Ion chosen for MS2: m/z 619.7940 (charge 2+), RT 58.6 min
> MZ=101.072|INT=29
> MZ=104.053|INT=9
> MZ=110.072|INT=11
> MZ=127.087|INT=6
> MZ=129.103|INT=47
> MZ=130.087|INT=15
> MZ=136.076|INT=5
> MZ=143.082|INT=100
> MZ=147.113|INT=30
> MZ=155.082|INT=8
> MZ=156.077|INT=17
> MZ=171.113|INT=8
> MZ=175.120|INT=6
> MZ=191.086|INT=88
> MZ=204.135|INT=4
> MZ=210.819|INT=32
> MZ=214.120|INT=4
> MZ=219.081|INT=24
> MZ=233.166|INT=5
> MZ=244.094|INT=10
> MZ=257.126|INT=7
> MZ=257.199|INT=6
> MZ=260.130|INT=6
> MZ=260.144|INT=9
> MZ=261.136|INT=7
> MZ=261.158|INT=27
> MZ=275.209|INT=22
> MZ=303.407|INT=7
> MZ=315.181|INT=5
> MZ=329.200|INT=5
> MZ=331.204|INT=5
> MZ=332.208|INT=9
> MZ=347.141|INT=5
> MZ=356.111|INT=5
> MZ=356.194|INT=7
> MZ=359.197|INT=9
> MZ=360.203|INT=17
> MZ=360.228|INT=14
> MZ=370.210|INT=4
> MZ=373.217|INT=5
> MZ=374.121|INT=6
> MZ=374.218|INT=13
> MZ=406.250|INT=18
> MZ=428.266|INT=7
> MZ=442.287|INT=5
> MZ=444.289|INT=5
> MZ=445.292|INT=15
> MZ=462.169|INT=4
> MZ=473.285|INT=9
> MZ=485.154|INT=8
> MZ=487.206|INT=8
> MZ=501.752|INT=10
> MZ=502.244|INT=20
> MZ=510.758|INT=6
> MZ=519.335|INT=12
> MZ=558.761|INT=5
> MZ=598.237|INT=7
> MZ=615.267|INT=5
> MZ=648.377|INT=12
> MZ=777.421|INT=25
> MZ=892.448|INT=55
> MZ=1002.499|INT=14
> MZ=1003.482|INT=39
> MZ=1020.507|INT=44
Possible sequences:
1. SMQDEELMKK, firm, 99%
PTMs: none; Error: +4.2 ppm; Explained intensity: 58%; Cleavages seen: 8 of 9; Species: Drosophila melanogaster; Measured neutral mass: 1237.573 Da; Termini: one end was not made by the enzyme; Order taken from the database: S1-M2
Peak identities: 101.072 -> Imm-Q, 104.053 -> Imm-M, 129.103 -> y1-H2O, 130.087 -> y1-NH3, 147.113 -> y1, 191.086 -> a2, 219.081 -> b2, 244.094 -> int. QD, 257.199 -> y2-H2O, 260.144 -> int. MK, 275.209 -> y2, 347.141 -> b3, 356.111 -> int. DEE-H2O, 374.121 -> int. DEE, 406.250 -> y3, 462.169 -> b4, 487.206 -> int. DEEL, 501.752 -> y8-H2O^2+, 502.244 -> y8-NH3^2+, 510.758 -> y8^2+, 519.335 -> y4, 648.377 -> y5, 777.421 -> y6, 892.448 -> y7, 1002.499 -> y8-H2O, 1003.482 -> y8-NH3, 1020.507 -> y8

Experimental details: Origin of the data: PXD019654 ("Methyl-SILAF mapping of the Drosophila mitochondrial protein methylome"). Sample origin: Drosophila melanogaster. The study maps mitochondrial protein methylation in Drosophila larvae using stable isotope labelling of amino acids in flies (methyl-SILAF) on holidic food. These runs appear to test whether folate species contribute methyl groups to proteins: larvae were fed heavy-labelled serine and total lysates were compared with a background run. Digestion enzyme: trypsin. Fragmentation was carried out by HCD.